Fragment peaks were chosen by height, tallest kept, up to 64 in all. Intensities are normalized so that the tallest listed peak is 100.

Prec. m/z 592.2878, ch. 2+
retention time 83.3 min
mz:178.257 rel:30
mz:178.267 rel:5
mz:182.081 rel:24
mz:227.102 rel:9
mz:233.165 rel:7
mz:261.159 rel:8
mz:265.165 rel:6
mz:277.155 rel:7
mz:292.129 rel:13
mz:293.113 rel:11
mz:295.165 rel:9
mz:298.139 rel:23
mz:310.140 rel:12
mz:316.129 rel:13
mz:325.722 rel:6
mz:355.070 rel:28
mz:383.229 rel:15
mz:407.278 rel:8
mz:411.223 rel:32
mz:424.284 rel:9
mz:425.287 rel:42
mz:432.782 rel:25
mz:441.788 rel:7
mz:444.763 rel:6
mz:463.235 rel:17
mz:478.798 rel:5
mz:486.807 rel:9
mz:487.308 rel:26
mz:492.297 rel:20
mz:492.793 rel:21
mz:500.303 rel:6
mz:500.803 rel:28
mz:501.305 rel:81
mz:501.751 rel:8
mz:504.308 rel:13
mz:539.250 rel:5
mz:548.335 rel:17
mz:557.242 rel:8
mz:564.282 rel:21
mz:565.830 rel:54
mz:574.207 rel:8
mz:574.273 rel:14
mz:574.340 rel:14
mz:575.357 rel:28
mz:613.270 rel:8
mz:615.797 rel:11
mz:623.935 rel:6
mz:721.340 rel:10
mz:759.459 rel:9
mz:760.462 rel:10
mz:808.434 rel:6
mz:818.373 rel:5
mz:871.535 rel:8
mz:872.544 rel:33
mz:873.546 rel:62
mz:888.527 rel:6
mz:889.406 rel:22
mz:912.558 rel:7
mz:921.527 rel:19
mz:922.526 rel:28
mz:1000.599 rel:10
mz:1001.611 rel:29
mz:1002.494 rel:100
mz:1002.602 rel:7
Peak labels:
- 182.081: y(1)+
- 277.155: b(2)+
- 295.165: y(2)+
- 463.235: b(3)+
- 721.340: y(6)+
- 818.373: b(6)+
- 889.406: b(7)+
- 1002.494: b(8)+
First choice: LYWEPEALY
Estimated confidence: 99%
Mods: none
Bonds covered: 5 of 8
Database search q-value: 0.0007
Protein: Ankyrin repeat- and BTB/POZ domain-containing protein 3 (ABTB3, A6QL63)
Residues: 460-468
Taxon: Homo sapiens
Order not fixed by the main ion series: L1-Y2, E4-E6

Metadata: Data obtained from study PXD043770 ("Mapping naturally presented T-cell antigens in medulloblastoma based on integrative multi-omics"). The sample derives from Homo sapiens. Sample conditions: material: brain tumor tissue; clinical group: medulloblastoma; extract: HLA class I immunoprecipitation (W6/32). Take into account that no protease digestion was applied to these peptides. The peptide ions were fragmented by CID; the mass spectrometer was Orbitrap Fusion Lumos.